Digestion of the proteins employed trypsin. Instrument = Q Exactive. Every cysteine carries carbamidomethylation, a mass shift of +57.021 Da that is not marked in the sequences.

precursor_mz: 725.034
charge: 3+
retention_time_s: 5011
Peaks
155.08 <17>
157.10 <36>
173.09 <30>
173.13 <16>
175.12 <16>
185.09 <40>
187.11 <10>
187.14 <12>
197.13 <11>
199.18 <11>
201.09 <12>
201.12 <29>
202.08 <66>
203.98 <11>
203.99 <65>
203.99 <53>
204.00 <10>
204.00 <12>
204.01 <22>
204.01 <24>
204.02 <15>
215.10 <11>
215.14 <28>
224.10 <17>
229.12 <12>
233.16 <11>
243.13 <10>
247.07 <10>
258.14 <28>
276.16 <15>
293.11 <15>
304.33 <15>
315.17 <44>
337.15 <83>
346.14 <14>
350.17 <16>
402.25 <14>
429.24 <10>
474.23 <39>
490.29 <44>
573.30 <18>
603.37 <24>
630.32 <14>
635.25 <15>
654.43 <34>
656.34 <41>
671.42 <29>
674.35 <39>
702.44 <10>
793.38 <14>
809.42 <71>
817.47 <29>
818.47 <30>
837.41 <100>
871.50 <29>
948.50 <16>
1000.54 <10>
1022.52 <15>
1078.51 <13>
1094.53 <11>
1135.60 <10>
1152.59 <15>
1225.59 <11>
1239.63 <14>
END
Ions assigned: y2 at 276.16; y4 at 490.29; y5 at 603.37; y6 at 702.44; y7 at 817.47; y8 at 948.50; y10 at 1152.59; y11 at 1239.63; b4 at 474.23; b5 at 573.30; b6 at 674.35; b7 at 837.41; b10 at 1078.51; b11 at 1225.59; y2-H2O at 258.14; b6-H2O at 656.34; a7 at 809.42; internal MDV at 346.14; internal DVIT at 429.24; internal PSGFMD at 635.25; y7 isotope at 818.47
Putative peptide: TRTDVTYPSGFMDVITIEK (firm)
Modifications: none
Elemental formula: C96H153N23O32S
Monoisotopic mass: 2172.0773 Da
Cleavages seen: 13 of 18